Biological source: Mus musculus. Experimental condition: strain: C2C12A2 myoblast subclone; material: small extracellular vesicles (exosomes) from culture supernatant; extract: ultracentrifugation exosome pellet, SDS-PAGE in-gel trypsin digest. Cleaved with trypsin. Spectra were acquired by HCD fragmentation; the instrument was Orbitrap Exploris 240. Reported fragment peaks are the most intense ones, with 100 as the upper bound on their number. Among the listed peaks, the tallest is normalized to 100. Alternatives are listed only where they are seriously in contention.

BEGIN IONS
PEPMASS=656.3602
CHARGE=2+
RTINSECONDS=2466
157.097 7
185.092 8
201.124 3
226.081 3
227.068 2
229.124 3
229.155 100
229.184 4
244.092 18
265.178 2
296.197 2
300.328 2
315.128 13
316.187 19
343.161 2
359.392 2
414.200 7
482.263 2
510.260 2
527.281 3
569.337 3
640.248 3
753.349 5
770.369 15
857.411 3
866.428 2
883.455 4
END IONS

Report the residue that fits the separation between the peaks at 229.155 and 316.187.
Gap 87.032: serine (S), residue mass 87.032.

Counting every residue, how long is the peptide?
Its length is 12 residues.

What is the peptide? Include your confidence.
DQAVENILLSPL
Confidence: 0.99

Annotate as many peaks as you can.
y2 +PL at 229.155, y3 +S at 316.187, b2 +DQ at 244.092, b3 +A at 315.128, b4 +V at 414.200, b7 +ENI at 770.369, b8 +L at 883.455, b2-H2O at 226.081, b2-NH3 at 227.068, b7-NH3 at 753.349, b8-NH3 at 866.428, int(SP-CO) at 157.097, int(SP) at 185.092, int(LS) at 201.124, int(VEN) at 343.161

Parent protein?
Serpin H1 (Serpinh1, P19324), residues 60 to 71.

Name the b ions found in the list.
b2, b3, b4, b7 and b8.

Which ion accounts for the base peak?
The m/z 229.155 peak is y2, meaning the last 2 residues (PL), charge 1+.

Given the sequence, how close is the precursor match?
The calculated m/z comes out at 656.3614, for an error of -1.8 ppm.